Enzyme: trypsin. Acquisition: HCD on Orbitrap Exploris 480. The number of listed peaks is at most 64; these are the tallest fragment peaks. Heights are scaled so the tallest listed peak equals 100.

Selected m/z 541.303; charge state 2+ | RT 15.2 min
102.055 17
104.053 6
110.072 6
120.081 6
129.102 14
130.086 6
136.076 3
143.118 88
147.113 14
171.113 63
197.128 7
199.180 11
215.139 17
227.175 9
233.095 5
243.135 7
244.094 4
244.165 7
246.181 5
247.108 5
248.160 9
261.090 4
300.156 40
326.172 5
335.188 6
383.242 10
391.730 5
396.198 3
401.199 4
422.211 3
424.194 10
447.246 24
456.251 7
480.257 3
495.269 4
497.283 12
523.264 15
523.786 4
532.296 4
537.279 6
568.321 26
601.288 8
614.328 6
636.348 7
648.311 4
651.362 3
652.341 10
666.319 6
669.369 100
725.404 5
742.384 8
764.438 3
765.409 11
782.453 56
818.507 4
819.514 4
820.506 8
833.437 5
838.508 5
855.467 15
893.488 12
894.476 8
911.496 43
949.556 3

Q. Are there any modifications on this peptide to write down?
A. Nope.

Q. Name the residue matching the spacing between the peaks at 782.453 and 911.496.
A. That is a gap of 129.043, so it matches glutamate (E) (residue mass 129.043).

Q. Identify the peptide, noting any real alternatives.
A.
1. GLEITANHVK (99%)

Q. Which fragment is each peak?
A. 669.369 [y6], 143.118 [a2], 171.113 [b2], 782.453 [y7], 911.496 [y8], 300.156 [b3], 568.321 [y5], 447.246 [y8-H2O 2+], 215.139 [int. IT], 102.055 [imm. E], 129.102 [y1-H2O], 147.113 [y1], 893.488 [y8-H2O], 497.283 [y4], 424.194 [int. TANH], 652.341 [y6-NH3], 383.242 [y3], 894.476 [y8-NH3], 456.251 [y8 2+], 197.128 [int. IT-H2O], 243.135 [int. LE], 130.086 [y1-NH3], 335.188 [y6 2+], 110.072 [imm. H], 246.181 [y2], 391.730 [y7 2+], 532.296 [parent-H2O 2+], 480.257 [y4-NH3], 764.438 [y7-H2O], 651.362 [y6-H2O]